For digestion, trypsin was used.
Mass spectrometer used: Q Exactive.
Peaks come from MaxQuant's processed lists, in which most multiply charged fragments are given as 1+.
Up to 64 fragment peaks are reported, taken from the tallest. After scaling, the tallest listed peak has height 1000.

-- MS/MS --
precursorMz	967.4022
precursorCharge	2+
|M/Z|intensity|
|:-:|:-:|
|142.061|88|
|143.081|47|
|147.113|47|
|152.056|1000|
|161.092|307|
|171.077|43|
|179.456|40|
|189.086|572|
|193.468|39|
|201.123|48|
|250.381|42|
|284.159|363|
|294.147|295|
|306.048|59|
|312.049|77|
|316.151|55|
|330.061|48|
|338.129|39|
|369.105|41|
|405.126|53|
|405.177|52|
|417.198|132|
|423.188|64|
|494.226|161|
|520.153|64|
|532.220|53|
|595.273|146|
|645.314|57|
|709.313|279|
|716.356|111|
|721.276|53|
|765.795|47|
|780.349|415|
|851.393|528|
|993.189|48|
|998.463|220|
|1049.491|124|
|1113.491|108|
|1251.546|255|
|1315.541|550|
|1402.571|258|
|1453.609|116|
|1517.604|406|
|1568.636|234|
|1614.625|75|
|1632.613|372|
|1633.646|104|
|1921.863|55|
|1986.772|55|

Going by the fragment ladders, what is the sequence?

Precursor m/z 967.4022, charge 2+, neutral mass 1932.790 Da.

y ladder (C-terminus first), start = water + proton (19.018):
y1 147.113: +128.095 = K
y2 294.147: +147.034 = M(+15.99)
y3 423.188: +129.041 = E
y4 494.226: +71.038 = A
y5 595.273: +101.047 = T
y6 709.313: +114.040 = N
y7 780.349: +71.036 = A
y8 851.393: +71.044 = A
y9 998.463: +147.070 = F
y10 1113.491: +115.028 = D
y12 1315.541: +202.050 = a gap (could be D + S, in either order)
y13 1402.571: +87.030 = S
y14 1517.604: +115.033 = perhaps D
y15 1632.613: +115.009 = D
Delta (MH+ - last y): 301.18 = a gap, not read here

With a proton (1.007) as the starting point, the b ladder from the N-terminus reads:
b2 189.086: +188.079 = a gap (could be G + M, or S + T, in either order)
b4 417.198: +228.112 = a gap (could be D + L/I, or E + V, or M + P, in either order)
b5 532.220: +115.022 = perhaps D

From b 189.086, y 1632.613 and the neutral mass: 113.11 = L/I

Combined: [188.079]LD[115.022]S[202.050]DFAANTAEM[+15.9949]K. These steps give only the mass of each gap. Any L could be I.

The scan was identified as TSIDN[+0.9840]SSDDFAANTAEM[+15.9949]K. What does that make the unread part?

- TS: calculated 188.080, observed 188.079
- N[+0.9840]: calculated 115.027, observed 115.022
- SD: calculated 202.059, observed 202.050
Total: 1932.789 Da calculated, 1932.790 Da from the precursor.

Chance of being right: 99%
Ions assigned:
147.113  y1
294.147  y2
423.188  y3
494.226  y4
595.273  y5
709.313  y6
780.349  y7
851.393  y8
998.463  y9
1113.491  y10
1315.541  y12
1402.571  y13
1517.604  y14
1632.613  y15
189.086  b2
417.198  b4
532.220  b5
405.177  y3-H2O
645.314  y6-CH4SO
716.356  y7-CH4SO
1049.491  y10-CH4SO
1251.546  y12-CH4SO
1453.609  y14-CH4SO
1568.636  y15-CH4SO
1614.625  y15-H2O
171.077  b2-H2O
284.159  b3-H2O
161.092  a2
143.081  internal-AA
201.123  internal-SI
316.151  internal-SID
405.126  internal-DN[+0.9840]SS